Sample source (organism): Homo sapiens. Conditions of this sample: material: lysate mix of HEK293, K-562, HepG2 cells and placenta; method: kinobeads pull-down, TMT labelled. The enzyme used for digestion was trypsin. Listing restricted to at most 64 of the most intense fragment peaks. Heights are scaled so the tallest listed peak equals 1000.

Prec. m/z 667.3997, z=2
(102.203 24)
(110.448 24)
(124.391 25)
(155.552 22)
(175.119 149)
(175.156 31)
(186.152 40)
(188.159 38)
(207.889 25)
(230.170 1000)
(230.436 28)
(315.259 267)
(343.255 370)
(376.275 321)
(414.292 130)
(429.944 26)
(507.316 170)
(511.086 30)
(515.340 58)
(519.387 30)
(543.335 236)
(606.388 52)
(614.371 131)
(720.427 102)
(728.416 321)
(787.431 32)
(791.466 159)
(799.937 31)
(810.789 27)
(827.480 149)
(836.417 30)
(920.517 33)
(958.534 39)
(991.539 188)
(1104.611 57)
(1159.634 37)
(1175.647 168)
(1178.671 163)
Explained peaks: 230.17 is tag ion, 315.26 is a1, 343.26 is b1, 376.28 is y1, 414.29 is b2, 507.32 is y2, 515.34 is a3, 543.34 is b3, 606.39 is y3, 614.37 is b4, 720.43 is y4, 728.42 is b5, 791.47 is y5, 827.48 is b6, 920.52 is y6, 958.53 is b7, 991.54 is y7
Match: [+229.1629]-LAEANVMK[+229.1629] (prob. 99%)
Elemental formula: C53[13C]8H106N12[15N]2O16S
Precursor error: +0.6 ppm
Intensity explained: 78%
Backbone bonds with an ion: 7 of 7
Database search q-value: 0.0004
Protein: Tyrosine-protein kinase HCK (HCK, P08631)
Species: Homo sapiens
Measured neutral mass: 1332.785 Da
Cleavage: one end was not made by the enzyme
Residues whose order the peaks leave open: none